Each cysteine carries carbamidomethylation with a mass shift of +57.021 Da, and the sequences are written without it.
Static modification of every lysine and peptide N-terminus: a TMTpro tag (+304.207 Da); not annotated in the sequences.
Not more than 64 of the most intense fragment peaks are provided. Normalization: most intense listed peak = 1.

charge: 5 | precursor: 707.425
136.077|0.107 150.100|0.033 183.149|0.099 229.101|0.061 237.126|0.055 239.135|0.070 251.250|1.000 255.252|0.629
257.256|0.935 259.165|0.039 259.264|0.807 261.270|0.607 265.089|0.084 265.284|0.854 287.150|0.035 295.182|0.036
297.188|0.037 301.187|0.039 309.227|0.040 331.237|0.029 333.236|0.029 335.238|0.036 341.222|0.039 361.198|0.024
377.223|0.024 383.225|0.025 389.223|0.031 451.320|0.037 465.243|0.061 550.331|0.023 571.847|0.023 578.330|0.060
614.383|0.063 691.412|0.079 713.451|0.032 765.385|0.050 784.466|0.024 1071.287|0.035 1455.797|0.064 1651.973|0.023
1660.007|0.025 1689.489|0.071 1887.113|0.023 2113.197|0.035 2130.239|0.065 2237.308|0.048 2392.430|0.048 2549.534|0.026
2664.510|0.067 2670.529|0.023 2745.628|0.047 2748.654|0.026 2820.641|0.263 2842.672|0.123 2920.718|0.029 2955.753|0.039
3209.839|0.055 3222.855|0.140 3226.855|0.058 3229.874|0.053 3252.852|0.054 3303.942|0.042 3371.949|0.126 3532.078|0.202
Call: CILPPTRPTDKPLRLPLQDVYK (high, 90%)
Mods: only the fixed ones; Formula: C143[13C]21H273N35[15N]6O41S; Monoisotopic mass: 3532.0785 Da; Backbone bonds with an ion: 8 of 21; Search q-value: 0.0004; Measured neutral mass: 3532.089 Da; Peptide ends: one end was not made by the enzyme; Order taken from the database: P5-D10, K11-D19
Ions assigned:
imm(Y)	136.077
y1	451.320
b1	465.243
a2	550.331
b2	578.330
y2	614.383
b3	691.412
y3	713.451
b10	1455.797
b14-NH3	2237.308
y18	2745.628
b19	2820.641
y19	2842.672
y20	2955.753

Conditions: Source species: Cricetulus griseus. Recorded for this sample: run type: fraction series; strain: CHO-K1 GS; material: cells; extract: tryptic peptides, high pH reversed-phase fraction; fraction: fraction 4. The peptides result from digestion with trypsin. MS used: timsTOF Pro.